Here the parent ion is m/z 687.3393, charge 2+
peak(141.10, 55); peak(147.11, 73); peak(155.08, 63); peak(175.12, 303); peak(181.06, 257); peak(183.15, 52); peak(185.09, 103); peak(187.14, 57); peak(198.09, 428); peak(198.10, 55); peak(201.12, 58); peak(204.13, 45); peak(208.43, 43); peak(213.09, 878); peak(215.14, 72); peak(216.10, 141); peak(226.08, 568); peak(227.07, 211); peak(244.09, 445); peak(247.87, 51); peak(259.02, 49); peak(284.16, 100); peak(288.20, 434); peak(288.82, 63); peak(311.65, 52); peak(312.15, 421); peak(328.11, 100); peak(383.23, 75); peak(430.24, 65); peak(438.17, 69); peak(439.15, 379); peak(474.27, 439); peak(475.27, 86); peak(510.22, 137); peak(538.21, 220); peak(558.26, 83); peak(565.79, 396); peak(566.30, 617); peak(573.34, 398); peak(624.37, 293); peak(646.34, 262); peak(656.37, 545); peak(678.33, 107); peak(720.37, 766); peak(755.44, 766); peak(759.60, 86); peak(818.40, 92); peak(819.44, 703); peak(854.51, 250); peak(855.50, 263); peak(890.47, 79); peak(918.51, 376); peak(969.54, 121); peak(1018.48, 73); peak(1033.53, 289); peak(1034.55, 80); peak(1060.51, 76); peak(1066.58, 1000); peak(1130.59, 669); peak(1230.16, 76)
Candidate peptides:
1. QDPDVVM(+15.99)VGEIR, confident, 99%
Mods: oxidation on M7 | Mass error: -1.2 ppm | Share of listed intensity explained: 74% | Bonds covered: 9 of 11 | Order not shown by the fragments: Q1-D2, G9-E10
Ion assignments:
- 175.12: y1
- 185.09: internal DP-CO
- 213.09: internal DP
- 216.10: a2
- 226.08: b2-H2O
- 227.07: b2-NH3
- 244.09: b2
- 288.20: y2
- 312.15: internal PDV
- 328.11: internal DPD
- 438.17: b4-H2O
- 439.15: b4-NH3
- 474.27: y4
- 538.21: b5-NH3
- 558.26: internal PDVVM(+15.99)
- 565.79: y10++
- 573.34: y5
- 656.37: y6-CH4SO
- 678.33: prec-H2O++
- 720.37: y6
- 755.44: y7-CH4SO
- 819.44: y7
- 854.51: y8-CH4SO
- 918.51: y8
- 969.54: y9-CH4SO
- 1033.53: y9
- 1066.58: y10-CH4SO
- 1130.59: y10

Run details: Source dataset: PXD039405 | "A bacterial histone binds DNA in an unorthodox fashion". The sample was digested using trypsin. Method used for fragmentation: HCD.